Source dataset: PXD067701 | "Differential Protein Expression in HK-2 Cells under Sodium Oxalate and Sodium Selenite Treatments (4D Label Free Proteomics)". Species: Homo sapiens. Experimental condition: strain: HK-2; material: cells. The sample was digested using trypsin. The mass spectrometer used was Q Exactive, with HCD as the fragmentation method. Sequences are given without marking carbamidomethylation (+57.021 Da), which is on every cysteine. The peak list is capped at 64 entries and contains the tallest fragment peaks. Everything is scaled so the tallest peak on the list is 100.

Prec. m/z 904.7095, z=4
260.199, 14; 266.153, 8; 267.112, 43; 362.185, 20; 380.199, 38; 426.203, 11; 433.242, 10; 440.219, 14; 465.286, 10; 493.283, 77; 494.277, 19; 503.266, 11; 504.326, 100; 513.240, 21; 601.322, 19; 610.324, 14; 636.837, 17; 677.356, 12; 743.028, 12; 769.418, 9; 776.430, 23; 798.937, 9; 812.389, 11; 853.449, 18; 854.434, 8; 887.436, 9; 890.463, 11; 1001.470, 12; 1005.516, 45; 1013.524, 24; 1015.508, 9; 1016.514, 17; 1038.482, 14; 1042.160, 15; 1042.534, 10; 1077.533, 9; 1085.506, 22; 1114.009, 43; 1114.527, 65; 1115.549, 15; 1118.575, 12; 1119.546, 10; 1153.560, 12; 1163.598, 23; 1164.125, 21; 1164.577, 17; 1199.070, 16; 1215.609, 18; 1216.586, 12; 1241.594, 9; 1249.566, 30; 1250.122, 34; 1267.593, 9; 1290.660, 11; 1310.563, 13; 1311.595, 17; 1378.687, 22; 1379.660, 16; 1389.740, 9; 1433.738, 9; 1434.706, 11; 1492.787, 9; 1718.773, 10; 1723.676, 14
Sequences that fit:
1. HELLPSVNDITAVGPAHFYATNDHYFSDPFLK [almost certain]
Mods: none; Chemical formula: C168H239N41O49; Error: +17.1 ppm; Neutral mass: 3614.809 Da; Residues the ladder does not order: H1-E2, P5-S6, P15-A16, H17-D23, F26-D28, P29-F30, L31-K32
Assigned peaks:
260.199, 14 [y2]; 266.153, 8 [n/a]; 267.112, 43 [b2]; 362.185, 20 [b3-18]; 380.199, 38 [b3]; 426.203, 11 [n/a]; 433.242, 10 [n/a]; 440.219, 14 [n/a]; 465.286, 10 [a4]; 493.283, 77 [b4]; 494.277, 19 [n/a]; 503.266, 11 [n/a]; 504.326, 100 [y4]; 513.240, 21 [n/a]; 601.322, 19 [b11-18^2]; 610.324, 14 [b11^2]; 636.837, 17 [b12-18^2]; 677.356, 12 [b6]; 743.028, 12 [y19^3]; 769.418, 9 [n/a]; 776.430, 23 [b7]; 798.937, 9 [b16-18^2]; 812.389, 11 [n/a]; 853.449, 18 [y7]; 854.434, 8 [n/a]; 887.436, 9 [n/a]; 890.463, 11 [b8]; 1001.470, 12 [y16^2]; 1005.516, 45 [b9]; 1013.524, 24 [n/a]; 1015.508, 9 [n/a]; 1016.514, 17 [y8]; 1038.482, 14 [n/a]; 1042.160, 15 [n/a]; 1042.534, 10 [n/a]; 1077.533, 9 [n/a]; 1085.506, 22 [y18^2]; 1114.009, 43 [y19^2]; 1114.527, 65 [n/a]; 1115.549, 15 [n/a]; 1118.575, 12 [b10]; 1119.546, 10 [b30^3]; 1153.560, 12 [y9]; 1163.598, 23 [n/a]; 1164.125, 21 [n/a]; 1164.577, 17 [n/a]; 1199.070, 16 [y21^2]; 1215.609, 18 [n/a]; 1216.586, 12 [n/a]; 1241.594, 9 [n/a]; 1249.566, 30 [n/a]; 1250.122, 34 [n/a]; 1267.593, 9 [n/a]; 1290.660, 11 [b12]; 1310.563, 13 [n/a]; 1311.595, 17 [n/a]; 1378.687, 22 [n/a]; 1379.660, 16 [n/a]; 1389.740, 9 [b13]; 1433.738, 9 [n/a]; 1434.706, 11 [n/a]; 1492.787, 9 [n/a]; 1718.773, 10 [n/a]; 1723.676, 14 [n/a]